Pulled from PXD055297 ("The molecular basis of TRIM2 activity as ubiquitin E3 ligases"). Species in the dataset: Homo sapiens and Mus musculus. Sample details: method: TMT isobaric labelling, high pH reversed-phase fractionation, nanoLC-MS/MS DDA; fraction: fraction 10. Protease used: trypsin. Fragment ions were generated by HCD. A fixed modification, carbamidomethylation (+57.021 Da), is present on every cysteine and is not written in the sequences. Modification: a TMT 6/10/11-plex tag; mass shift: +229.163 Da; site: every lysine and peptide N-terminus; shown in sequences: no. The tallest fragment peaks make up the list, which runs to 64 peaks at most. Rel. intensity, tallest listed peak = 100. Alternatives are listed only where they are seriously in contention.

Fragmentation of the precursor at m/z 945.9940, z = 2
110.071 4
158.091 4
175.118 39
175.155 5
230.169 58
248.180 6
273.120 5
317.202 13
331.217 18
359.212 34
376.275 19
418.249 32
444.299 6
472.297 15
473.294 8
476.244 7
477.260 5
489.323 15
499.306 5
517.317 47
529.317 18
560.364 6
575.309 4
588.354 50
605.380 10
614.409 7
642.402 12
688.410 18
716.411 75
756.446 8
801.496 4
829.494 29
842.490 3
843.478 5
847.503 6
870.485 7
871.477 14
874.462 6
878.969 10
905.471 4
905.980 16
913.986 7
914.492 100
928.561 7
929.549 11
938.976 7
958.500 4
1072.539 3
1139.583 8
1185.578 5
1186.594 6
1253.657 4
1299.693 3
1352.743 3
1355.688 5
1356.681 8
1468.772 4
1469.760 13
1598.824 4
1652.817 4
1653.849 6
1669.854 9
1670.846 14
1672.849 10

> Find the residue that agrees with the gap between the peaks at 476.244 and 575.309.
The two peaks differ by 99.065; this matches valine (V), residue mass 99.068.

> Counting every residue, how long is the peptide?
It has 15 residues.

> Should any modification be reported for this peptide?
Yes, it is modified: oxidation on M7.

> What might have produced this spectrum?
* ELGINNM(ox)GELVSVDR: secure, 99%

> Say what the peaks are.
[(158.091, "y1-NH3"), (175.118, "y1"), (230.169, "cleaved tag"), (273.120, "y2-NH3"), (331.217, "a1"), (359.212, "b1"), (444.299, "a2"), (472.297, "b2"), (476.244, "y4"), (529.317, "b3"), (575.309, "y5"), (614.409, "a4"), (642.402, "b4"), (756.446, "b5"), (842.490, "a6"), (870.485, "b6"), (874.462, "y8"), (913.986, "precursor-CH4SO++"), (1139.583, "b9-CH4SO"), (1185.578, "b9-H2O"), (1355.688, "y13-CH4SO"), (1468.772, "y14-CH4SO")]

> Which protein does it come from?
Leucine-rich repeat neuronal protein 1 (LRRN1, Q6UXK5, Homo sapiens), residues 291 to 305 (other genes whose proteins hold it: 1).

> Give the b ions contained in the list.
b1, b2, b3, b4, b5 and b6.